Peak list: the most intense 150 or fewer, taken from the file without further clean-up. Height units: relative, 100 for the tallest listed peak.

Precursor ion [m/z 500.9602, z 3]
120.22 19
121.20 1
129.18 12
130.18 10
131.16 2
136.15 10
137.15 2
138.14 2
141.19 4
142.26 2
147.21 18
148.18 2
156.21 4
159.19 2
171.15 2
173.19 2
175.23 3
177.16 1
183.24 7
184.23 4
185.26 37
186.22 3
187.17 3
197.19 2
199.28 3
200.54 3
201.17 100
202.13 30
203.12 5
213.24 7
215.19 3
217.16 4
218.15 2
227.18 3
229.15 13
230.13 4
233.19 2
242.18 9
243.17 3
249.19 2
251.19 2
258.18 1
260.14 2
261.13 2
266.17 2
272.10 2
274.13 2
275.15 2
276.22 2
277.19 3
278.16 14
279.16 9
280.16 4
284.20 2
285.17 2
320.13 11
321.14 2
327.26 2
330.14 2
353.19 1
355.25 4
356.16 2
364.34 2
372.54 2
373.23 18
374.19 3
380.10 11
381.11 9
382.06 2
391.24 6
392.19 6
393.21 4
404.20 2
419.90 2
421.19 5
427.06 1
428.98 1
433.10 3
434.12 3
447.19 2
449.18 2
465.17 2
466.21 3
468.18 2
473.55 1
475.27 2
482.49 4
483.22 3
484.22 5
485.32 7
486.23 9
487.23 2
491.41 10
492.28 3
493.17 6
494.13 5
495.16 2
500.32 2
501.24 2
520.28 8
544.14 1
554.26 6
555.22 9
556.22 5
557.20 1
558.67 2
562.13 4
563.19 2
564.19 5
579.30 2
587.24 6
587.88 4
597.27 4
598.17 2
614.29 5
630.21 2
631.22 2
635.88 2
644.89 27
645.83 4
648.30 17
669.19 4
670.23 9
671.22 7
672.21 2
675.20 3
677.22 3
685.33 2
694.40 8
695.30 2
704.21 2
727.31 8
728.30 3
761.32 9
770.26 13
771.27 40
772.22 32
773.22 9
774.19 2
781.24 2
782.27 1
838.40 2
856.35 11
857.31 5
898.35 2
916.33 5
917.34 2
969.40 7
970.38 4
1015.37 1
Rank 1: LVDGFLELKLPEK - 0.99
Modified residues: none | Formula: C71H117N15O20 | Mass error: -0.8 ppm | Explained intensity: 20% | Bonds covered: 9 of 12 | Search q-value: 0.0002
Ions assigned:
a2: 185.26
y11^2+: 644.89
Imm-F: 120.22
y3: 373.23
y1: 147.21
y7: 856.35
y4: 486.23
y6: 727.31
y12^2+: 694.40
b2: 213.24
y5: 614.29
y7 M+1: 857.31
y3 M+1: 374.19
y6 M+1: 728.30
y2: 276.22
y4 M+1: 487.23

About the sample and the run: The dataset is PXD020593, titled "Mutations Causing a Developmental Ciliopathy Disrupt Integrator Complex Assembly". The study covers Drosophila melanogaster and Homo sapiens. The study identifies INTS13 germline variants in families with an oral-facial-digital ciliopathy and tests how they affect Integrator complex assembly. These runs are affinity pull-downs from nuclear extracts of S2 cells expressing tagged wild-type INTS13, the two patient-derived INTS13 variants, or INTS15, compared with control pull-downs, to identify co-purifying Integrator subunits. Experimental condition: strain: S2. Protein cleavage by trypsin. Instrument of acquisition: Orbitrap Fusion. Expect fragment mass errors of up to 0.5 m/z.